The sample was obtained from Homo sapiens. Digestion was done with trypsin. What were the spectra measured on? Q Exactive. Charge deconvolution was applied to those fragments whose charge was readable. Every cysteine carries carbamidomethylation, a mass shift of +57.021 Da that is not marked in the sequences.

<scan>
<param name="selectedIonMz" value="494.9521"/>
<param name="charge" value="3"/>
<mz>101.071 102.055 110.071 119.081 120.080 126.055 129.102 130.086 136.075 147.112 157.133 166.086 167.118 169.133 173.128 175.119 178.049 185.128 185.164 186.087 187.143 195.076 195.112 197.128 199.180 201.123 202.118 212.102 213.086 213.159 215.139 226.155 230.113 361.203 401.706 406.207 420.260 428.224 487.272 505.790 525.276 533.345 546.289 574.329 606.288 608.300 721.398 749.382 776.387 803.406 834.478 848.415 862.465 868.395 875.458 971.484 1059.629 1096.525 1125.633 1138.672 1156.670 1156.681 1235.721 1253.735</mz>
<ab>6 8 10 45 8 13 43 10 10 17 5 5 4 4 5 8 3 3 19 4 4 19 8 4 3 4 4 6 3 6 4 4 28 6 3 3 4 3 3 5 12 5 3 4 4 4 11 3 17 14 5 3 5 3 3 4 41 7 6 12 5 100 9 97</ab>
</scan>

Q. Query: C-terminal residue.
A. Lysine, i.e. K.

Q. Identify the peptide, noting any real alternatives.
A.
1. TQPPPKLPVGPSHK, firm, 99%

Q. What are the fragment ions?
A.
147.112  y1
525.276  y5
721.398  y7
361.203  y7^2
834.478  y8
1059.629  y10
1156.681  y11
1253.735  y12
230.113  b2
129.102  y1-H2O
130.086  y1-NH3
1138.672  y11-H2O
1235.721  y12-H2O
212.102  b2-H2O
213.086  b2-NH3
406.207  b4-H2O
202.118  a2
167.118  internal-PP-CO
169.133  internal-PV-CO
195.112  internal-PP
197.128  internal-PV
226.155  internal-PK
420.260  internal-PPPK
533.345  internal-PPPKL
101.071  immonium Q
110.071  immonium H